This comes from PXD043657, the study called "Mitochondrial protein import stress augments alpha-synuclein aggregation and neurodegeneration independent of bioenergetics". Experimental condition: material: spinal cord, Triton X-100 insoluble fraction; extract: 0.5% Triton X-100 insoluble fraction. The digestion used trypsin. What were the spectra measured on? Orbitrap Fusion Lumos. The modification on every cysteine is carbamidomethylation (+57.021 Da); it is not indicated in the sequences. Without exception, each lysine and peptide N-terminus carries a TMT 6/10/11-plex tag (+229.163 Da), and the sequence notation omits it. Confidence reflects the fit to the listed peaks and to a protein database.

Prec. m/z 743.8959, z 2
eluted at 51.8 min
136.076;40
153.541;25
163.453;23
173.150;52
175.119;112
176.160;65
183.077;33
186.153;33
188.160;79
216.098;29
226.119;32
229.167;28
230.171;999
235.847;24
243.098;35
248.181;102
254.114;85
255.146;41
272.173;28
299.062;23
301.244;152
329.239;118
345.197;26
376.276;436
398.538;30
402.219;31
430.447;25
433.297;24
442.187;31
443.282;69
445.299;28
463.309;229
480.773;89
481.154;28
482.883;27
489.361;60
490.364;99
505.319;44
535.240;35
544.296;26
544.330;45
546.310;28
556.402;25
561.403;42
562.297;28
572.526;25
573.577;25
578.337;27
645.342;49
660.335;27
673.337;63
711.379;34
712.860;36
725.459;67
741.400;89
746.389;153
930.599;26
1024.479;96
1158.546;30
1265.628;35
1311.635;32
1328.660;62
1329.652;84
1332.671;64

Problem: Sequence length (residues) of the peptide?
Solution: It has 9 residues.

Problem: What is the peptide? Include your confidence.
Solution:
* VNTSDYDSK (prob. 99%)

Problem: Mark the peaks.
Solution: y1 at 376.276, y2 at 463.309, y3 at 578.337, y4 at 741.400, y8 at 1158.546, b1 at 329.239, b2 at 443.282, b3 at 544.330, b5 at 746.389, b7 at 1024.479, y2-H2O at 445.299, a1 at 301.244, imm(Y) at 136.076, tag ion at 230.171

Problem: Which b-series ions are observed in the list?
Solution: b1, b2, b3, b5 and b7.

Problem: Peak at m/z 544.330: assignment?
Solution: At m/z 544.330: b3, corresponding to the first 3 residues (VNT), charge 1+.

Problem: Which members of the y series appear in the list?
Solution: y1, y2, y3, y4 and y8.

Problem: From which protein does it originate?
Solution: Plakophilin-4 (Pkp4, Q68FH0), residues 728 to 736.